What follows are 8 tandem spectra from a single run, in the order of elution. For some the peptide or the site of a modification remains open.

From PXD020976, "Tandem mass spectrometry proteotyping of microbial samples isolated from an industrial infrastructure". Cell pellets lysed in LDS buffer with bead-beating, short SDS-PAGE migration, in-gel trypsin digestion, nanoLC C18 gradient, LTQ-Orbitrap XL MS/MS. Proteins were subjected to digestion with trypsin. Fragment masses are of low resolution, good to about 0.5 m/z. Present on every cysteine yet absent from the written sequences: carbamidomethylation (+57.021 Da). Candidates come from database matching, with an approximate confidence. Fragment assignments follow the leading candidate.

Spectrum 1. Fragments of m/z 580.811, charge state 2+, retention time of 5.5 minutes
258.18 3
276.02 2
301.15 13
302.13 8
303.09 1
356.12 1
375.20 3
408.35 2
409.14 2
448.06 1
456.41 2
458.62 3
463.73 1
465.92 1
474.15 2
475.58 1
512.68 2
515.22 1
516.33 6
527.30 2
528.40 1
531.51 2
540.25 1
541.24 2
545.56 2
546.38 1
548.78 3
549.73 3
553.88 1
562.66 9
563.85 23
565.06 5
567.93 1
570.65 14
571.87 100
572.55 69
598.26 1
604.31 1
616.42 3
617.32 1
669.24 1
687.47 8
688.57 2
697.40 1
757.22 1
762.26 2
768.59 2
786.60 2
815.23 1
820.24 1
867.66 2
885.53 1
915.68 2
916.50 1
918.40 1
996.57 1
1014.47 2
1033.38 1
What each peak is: no assignments
Rank 1: not identified

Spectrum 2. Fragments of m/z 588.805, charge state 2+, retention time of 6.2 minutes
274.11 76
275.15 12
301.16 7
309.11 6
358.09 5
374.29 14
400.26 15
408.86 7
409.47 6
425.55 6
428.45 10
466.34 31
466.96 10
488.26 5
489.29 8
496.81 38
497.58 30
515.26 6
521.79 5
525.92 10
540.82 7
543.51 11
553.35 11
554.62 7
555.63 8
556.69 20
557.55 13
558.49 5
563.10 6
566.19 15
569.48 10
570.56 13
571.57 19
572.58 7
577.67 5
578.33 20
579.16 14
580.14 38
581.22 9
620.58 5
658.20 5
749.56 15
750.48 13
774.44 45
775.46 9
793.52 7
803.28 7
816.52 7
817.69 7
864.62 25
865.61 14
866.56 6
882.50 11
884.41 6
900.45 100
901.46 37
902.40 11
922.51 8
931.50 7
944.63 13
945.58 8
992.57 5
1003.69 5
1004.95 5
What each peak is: 374.29 = y3; 428.45 = b4; 489.29 = y4; 496.81 = y8(2+); 580.14 = precursor-H2O(2+); 620.58 = y5; 749.56 = y6; 864.62 = y7; 865.61 = y7 isotope; 992.57 = y8
Rank 1: ALKDEMDAKR [95%]
Share of listed intensity explained: 19% | Residues whose order the peaks leave open: A1-L2, A8-R10

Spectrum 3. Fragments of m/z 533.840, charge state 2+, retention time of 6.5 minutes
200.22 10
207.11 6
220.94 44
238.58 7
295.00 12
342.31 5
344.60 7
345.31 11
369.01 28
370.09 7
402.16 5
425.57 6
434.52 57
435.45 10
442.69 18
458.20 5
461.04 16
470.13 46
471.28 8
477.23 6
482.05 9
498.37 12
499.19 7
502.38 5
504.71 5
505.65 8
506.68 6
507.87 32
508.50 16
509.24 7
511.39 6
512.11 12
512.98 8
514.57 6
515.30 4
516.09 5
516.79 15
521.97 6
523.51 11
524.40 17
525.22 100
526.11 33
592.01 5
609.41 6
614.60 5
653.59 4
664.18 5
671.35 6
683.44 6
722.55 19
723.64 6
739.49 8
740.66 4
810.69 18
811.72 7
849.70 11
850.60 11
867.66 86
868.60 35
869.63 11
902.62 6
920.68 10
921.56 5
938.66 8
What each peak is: 200.22 = b2; 345.31 = y3; 434.52 = y8(2+); 458.20 = y4; 461.04 = b9(2+); 498.37 = y9(2+); 525.22 = precursor-H2O(2+); 609.41 = b6; 614.60 = y5; 722.55 = b7; 723.64 = b7 isotope; 810.69 = y7; 811.72 = y7 isotope; 849.70 = y8-H2O; 850.60 = y8-NH3; 867.66 = y8; 868.60 = y8 isotope; 902.62 = b9-H2O; 920.68 = b9; 921.56 = b9 isotope
Rank 1: AKGPVRLPTK [90%]
Share of listed intensity explained: 47% | Residues whose order the peaks leave open: P4-V5, P8-T9

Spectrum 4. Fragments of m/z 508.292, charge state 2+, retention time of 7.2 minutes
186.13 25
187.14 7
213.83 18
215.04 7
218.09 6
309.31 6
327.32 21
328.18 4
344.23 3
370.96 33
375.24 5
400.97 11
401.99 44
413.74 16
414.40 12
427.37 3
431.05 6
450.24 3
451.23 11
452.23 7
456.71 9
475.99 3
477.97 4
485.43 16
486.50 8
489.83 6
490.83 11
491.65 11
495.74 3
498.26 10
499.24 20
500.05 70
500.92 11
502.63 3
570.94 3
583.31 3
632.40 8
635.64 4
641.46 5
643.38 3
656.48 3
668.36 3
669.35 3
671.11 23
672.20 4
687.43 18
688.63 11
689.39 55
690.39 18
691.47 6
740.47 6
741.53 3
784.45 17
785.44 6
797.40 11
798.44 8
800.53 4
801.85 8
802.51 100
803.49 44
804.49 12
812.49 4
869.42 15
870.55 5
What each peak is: 186.13 = a2; 309.31 = b3-H2O; 327.32 = b3; 370.96 = b7(2+); 375.24 = y3; 401.99 = y7(2+); 451.23 = y8(2+); 499.24 = precursor-H2O(2+); 632.40 = y5; 641.46 = b6; 689.39 = y6; 690.39 = y6 isotope; 740.47 = b7; 741.53 = b7 isotope; 784.45 = y7-H2O; 802.51 = y7; 803.49 = y7 isotope; 869.42 = b8; 870.55 = b8 isotope
Rank 1: NVLGEKVEK [95%]
Share of listed intensity explained: 52% | Residues whose order the peaks leave open: E5-K6

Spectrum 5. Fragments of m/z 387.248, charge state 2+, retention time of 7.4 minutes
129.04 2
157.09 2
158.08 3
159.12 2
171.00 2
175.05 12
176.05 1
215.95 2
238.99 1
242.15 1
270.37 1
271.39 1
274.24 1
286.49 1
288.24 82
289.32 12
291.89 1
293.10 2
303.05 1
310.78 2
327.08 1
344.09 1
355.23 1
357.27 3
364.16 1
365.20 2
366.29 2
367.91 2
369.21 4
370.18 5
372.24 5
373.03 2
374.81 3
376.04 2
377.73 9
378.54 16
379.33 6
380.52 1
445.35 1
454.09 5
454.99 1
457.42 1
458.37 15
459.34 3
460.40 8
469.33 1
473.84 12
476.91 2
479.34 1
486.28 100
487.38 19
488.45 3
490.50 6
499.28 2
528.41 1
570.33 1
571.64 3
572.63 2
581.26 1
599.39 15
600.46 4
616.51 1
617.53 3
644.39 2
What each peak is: no assignments
Rank 1: unassigned

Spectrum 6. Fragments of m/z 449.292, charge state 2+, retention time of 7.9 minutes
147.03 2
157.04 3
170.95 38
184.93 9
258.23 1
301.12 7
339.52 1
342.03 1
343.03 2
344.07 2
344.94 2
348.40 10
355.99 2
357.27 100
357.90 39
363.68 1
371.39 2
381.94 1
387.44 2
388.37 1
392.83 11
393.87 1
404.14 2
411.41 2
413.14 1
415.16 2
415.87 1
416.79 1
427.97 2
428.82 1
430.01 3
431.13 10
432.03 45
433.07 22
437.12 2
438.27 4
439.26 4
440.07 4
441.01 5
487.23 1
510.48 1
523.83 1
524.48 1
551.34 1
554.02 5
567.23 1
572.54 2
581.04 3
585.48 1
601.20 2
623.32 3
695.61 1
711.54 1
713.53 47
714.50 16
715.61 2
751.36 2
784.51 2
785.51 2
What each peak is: 157.04 = a2; 184.93 = b2; 348.40 = y6-H2O(2+); 357.27 = y6(2+); 392.83 = y7(2+); 623.32 = b6; 713.53 = y6; 714.50 = y6 isotope
Rank 1: IAPEVLKK [80%]; another sequence or form [20%]

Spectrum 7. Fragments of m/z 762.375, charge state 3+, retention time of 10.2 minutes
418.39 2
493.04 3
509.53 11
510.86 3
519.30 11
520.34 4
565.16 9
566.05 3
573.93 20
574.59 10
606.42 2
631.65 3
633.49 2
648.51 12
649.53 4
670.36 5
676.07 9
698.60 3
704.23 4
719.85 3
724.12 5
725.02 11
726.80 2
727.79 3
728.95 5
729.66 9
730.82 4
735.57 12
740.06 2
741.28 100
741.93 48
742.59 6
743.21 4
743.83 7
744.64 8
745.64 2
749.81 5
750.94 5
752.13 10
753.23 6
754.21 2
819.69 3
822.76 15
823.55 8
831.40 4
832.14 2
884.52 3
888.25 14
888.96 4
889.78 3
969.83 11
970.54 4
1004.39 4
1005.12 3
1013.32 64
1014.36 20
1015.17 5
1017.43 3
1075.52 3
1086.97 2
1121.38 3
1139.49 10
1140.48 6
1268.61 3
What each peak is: no assignments
Rank 1: no reliable match

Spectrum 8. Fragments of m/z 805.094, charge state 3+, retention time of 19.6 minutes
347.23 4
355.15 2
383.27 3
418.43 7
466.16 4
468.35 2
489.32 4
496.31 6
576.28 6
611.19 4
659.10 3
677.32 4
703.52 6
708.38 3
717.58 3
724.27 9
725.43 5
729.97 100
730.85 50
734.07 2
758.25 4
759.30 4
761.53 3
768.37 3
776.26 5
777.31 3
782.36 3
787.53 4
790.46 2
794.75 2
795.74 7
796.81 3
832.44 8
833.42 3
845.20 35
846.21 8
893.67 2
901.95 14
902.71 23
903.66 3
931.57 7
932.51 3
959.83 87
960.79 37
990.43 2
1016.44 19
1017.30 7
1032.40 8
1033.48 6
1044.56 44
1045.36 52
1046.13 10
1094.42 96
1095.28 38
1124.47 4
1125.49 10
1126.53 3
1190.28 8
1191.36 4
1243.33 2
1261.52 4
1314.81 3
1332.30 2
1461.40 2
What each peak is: 383.27 = b4; 496.31 = b5; 703.52 = y12(2+); 708.38 = b7-NH3; 729.97 = y20(3+); 845.20 = y15(2+); 901.95 = y16(2+); 959.83 = y17(2+); 990.43 = b10-H2O; 1016.44 = y18(2+) or y9-NH3; 1044.56 = y19(2+); 1094.42 = y20(2+)
Rank 1: IIVGIDNPADICVVSARPYGQR [99%]
Share of listed intensity explained: 50% | Residues whose order the peaks leave open: P8-D10, I11-R22